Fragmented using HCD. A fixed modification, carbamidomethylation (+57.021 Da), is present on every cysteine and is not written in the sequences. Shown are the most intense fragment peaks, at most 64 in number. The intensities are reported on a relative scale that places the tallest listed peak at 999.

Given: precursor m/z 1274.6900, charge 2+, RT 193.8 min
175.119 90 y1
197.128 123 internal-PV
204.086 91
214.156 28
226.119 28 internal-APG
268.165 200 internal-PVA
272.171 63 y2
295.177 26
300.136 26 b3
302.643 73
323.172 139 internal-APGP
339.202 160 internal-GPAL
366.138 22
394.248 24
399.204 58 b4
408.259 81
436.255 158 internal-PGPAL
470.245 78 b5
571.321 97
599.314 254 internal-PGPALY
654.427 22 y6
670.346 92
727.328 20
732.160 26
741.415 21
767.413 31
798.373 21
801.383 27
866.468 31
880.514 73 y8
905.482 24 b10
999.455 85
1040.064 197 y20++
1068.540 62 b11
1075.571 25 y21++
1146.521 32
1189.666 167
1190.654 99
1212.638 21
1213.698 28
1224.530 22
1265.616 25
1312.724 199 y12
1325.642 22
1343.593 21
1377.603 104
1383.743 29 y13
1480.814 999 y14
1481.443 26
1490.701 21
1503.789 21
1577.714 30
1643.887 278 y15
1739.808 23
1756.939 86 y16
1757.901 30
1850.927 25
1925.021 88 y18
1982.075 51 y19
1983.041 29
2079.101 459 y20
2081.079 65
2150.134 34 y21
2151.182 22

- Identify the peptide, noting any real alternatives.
  AMPVAPGPALYPAPAYTPELGLVPR
Confidence: confident, 99%

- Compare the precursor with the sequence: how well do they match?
  Theoretical m/z 1274.6853; mass error +3.7 ppm.